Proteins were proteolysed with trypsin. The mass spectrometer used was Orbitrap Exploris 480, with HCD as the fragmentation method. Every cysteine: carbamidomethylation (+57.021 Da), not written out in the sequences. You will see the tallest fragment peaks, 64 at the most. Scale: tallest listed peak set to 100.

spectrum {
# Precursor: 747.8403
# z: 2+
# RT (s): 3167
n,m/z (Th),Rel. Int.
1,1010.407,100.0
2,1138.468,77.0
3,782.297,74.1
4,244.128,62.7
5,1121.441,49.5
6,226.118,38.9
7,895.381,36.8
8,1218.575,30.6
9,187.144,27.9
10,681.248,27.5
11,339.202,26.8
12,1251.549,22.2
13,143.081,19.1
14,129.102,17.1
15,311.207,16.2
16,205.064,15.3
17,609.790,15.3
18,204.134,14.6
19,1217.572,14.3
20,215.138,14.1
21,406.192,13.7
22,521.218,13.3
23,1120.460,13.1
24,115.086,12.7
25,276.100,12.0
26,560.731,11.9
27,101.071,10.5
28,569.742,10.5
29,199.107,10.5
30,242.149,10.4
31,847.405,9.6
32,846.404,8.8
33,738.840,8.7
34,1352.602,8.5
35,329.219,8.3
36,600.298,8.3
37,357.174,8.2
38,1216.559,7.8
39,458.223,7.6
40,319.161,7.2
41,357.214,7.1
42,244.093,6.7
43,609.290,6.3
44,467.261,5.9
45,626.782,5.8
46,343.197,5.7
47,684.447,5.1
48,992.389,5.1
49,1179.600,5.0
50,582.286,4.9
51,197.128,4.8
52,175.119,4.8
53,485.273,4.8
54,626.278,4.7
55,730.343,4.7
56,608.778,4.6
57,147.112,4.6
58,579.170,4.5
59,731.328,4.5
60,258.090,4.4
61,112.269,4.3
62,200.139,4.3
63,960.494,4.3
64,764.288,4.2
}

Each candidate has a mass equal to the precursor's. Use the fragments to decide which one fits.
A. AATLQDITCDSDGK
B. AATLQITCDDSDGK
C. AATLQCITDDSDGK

A, i.e. AATLQDITCDSDGK. The b and y ion matches total 19 for A, 15 for B and 15 for C.

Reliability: 99%
Annotated peaks: {"y1 +K": 147.112, "y2 +G": 204.134, "y3 +D": 319.161, "y4 +S": 406.192, "y5 +D": 521.218, "y6 +C": 681.248, "y7 +T": 782.297, "y8 +I": 895.381, "y9 +D": 1010.407, "y10 +Q": 1138.468, "y10²⁺": 569.742, "y11 +L": 1251.549, "y11²⁺": 626.278, "y12 +T": 1352.602, "b2 +AA": 143.081, "b3 +T": 244.128, "b4 +L": 357.214, "b5 +Q": 485.273, "b6 +D": 600.298, "y1-H2O": 129.102, "y7-H2O": 764.288, "y9-H2O": 992.389, "y10-H2O": 1120.460, "y10-NH3": 1121.441, "y10-H2O²⁺": 560.731, "b3-H2O": 226.118, "b4-H2O": 339.202, "b5-H2O": 467.261, "b6-H2O": 582.286, "a2": 115.086, "a4": 329.219, "p-H2O²⁺": 738.840, "internal-TL-CO": 187.144, "internal-TL-H2O": 197.128, "internal-TL": 215.138, "internal-LQ": 242.149, "internal-QD": 244.093, "internal-TLQ": 343.197, "internal-LQD": 357.174, "internal-TLQD": 458.223, "immonium Q": 101.071, "y11²⁺ isotope": 626.782}